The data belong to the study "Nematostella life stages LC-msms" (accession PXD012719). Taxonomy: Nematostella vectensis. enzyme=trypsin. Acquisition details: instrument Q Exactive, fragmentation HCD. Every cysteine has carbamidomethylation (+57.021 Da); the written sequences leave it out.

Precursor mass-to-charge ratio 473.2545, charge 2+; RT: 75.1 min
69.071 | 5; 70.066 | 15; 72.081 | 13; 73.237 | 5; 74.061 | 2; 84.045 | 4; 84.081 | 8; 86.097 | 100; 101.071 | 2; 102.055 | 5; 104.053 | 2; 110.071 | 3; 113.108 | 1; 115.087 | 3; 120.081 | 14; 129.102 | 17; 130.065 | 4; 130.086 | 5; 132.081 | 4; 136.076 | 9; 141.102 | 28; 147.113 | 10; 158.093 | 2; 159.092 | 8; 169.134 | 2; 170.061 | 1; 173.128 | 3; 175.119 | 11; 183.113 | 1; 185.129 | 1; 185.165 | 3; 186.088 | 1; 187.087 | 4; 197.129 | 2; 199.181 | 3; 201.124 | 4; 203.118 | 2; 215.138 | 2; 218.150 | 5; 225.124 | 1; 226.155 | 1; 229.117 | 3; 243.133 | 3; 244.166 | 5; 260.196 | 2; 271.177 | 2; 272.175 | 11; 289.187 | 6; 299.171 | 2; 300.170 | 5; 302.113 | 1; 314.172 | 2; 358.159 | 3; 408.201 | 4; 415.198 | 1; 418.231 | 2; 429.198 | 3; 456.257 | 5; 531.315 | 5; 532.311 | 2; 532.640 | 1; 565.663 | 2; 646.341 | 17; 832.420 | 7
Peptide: IWDLEAAK - 0.99
Formula: C44H68N10O13 | Matched intensity: 59% | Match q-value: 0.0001 | Protein: Katanin p80 WD40 repeat-containing subunit B1 (KATNB1, A7SV12) | Taxon: Nematostella vectensis | Neutral mass: 944.494 Da | Residues the ladder does not order: none
Marked peaks: 84.045 = immonium E-18, 84.081 = immonium K-17, 86.097 = immonium L/I, 102.055 = immonium E, 129.102 = y1-18, 130.086 = y1-17, 147.113 = y1, 159.092 = immonium W, 201.124 = y2-17, 215.138 = int. LE-28, 218.150 = y2, 225.124 = int. LE-18, 229.117 = int. DL, 243.133 = int. LE, 271.177 = y3-18, 272.175 = a2, 289.187 = y3, 300.170 = b2, 302.113 = int. WD, 314.172 = int. LEA, 358.159 = int. DLE, 408.201 = y7-17^2, 415.198 = b3, 418.231 = y4, 429.198 = int. DLEA, 531.315 = y5, 646.341 = y6, 832.420 = y7